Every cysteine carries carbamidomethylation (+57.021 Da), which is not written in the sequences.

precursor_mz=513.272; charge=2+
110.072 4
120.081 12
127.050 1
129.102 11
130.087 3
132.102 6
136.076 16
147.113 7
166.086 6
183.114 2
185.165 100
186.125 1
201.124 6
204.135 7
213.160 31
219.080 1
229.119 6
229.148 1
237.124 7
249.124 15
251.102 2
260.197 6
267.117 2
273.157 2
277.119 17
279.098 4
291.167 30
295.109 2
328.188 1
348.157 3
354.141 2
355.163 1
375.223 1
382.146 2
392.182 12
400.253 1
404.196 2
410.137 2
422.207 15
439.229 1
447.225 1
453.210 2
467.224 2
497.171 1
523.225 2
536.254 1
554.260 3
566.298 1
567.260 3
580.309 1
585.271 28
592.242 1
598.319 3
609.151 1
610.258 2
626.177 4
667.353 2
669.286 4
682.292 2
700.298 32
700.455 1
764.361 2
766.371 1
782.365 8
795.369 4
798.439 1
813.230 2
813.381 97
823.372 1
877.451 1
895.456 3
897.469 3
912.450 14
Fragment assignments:
147.113  y1
204.135  y2
291.167  y3
422.207  y4
585.271  y5
700.298  y6
813.381  y7
912.450  y8
213.160  b2
129.102  y1-H2O
130.087  y1-NH3
186.125  y2-H2O
273.157  y3-H2O
404.196  y4-H2O
567.260  y5-H2O
682.292  y6-H2O
795.369  y7-H2O
185.165  a2
201.124  LD-CO internal
219.080  MS internal
229.119  LD internal
251.102  DY-CO internal
267.117  YM-CO internal
279.098  DY internal
295.109  YM internal
328.188  VLD internal
382.146  YMS internal
392.182  LDY internal
410.137  DYM internal
497.171  DYMS internal
523.225  LDYM internal
136.076  imm(Y)
Rank 1: LVLDYMSGK (firm)
Modifications: none; Elemental formula: C46H76N10O14S; Matched intensity: 76%; Protein: Alcohol dehydrogenase 8b isoform X1 (adh8b, A0AC58H0Q9); Species: Danio rerio

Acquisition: Origin (species): Danio rerio. Zebrafish carrying CRISPR knockout alleles of naa80, the actin N-terminal acetyltransferase, were used to test whether Naa80 acetylates actins in vivo. Skeletal muscle, heart and gut from wild-type, heterozygous and homozygous (two allele) adult fish were analysed by shotgun proteomics to read actin N-terminal acetylation status. Sample details: material: gut; genotype: wild type. The protease used was trypsin. Acquisition details: instrument Orbitrap Exploris 480, fragmentation HCD.